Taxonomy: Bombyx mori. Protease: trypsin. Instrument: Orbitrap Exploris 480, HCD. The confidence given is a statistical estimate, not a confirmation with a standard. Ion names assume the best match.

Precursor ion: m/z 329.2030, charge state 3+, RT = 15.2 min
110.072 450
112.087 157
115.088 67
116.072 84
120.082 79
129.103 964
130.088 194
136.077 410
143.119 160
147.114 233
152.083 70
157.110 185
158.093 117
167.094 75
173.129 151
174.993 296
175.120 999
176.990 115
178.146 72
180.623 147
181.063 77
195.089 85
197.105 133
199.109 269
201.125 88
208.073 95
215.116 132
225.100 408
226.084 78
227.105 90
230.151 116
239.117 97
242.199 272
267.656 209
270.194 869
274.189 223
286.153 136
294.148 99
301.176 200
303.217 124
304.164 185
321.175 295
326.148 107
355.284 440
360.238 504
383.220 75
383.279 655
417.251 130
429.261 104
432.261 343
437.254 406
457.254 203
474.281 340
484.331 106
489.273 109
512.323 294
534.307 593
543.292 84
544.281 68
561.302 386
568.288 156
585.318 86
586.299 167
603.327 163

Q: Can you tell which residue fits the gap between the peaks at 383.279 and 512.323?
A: The gap comes to 129.044. The residue that fits is glutamate (E), residue mass 129.043.

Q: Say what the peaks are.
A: 175.120 (y1 +R), 303.217 (y2 +K), 360.238 (y3 +G), 180.623 (y3^2+), 474.281 (y4 +N), 603.327 (y5 +E), 270.194 (b2 +RL), 383.279 (b3 +I), 512.323 (b4 +E), 157.110 (y1-H2O), 158.093 (y1-NH3), 457.254 (y4-NH3), 585.318 (y5-H2O), 586.299 (y5-NH3), 242.199 (a2), 355.284 (a3), 484.331 (a4), 112.087 (R-NH3 immonium)

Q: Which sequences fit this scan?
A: RLIENGKR
Reliability: 0.99
Alternatives: nothing close